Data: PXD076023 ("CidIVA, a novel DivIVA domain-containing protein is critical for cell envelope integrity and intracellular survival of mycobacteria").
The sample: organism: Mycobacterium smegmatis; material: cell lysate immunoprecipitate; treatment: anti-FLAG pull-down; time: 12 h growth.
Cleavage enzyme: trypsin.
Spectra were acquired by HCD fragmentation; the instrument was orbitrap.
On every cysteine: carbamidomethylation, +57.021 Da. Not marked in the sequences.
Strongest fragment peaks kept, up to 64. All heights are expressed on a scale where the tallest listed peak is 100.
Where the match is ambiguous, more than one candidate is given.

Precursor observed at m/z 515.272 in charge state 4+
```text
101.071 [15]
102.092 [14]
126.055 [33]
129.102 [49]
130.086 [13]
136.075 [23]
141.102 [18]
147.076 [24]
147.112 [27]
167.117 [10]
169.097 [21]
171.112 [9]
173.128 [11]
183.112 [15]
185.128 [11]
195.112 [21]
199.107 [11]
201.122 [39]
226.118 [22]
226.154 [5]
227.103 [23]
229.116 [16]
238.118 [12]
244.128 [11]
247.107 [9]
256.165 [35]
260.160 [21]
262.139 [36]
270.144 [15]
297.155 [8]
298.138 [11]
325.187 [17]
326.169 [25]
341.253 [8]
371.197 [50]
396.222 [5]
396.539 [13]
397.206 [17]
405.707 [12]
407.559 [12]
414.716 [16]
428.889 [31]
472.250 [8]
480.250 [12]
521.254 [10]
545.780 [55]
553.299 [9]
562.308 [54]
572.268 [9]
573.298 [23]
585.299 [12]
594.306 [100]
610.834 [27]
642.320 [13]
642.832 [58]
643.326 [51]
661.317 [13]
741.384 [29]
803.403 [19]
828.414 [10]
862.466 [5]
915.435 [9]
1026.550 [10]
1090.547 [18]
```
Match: APQVYTIPPPKEQM[Oxidation]AKDK as its M+1 isotope
Reliability: tentative
Next best: APQ[Deamidated]VYTIPPPKEQM[Oxidation]AKDK [doubtful]
The extra dalton could be deamidation or an isotope peak.
Measured neutral mass: 2057.059 Da (M+1 peak)
Peak annotations, taking the likeliest candidate:
imm. Q	101.071
y1-H2O	129.102
y1-NH3	130.086
imm. Y	136.075
a2	141.102
y1	147.112
b2	169.097
y2-H2O	244.128
y2	262.139
b3	297.155
int. PQV	325.187
b4	396.222
y10 3+	396.539
y11 3+	428.889
y9 2+	545.780
y10-CH4SO 2+	562.308
y10-H2O 2+	585.299
y10 2+	594.306
y11-CH4SO 2+	610.834
b6-H2O	642.320
y11 2+	642.832
b6-H2O iso1	643.326
y13-NH3 2+	741.384
y9-CH4SO	1026.550
y9	1090.547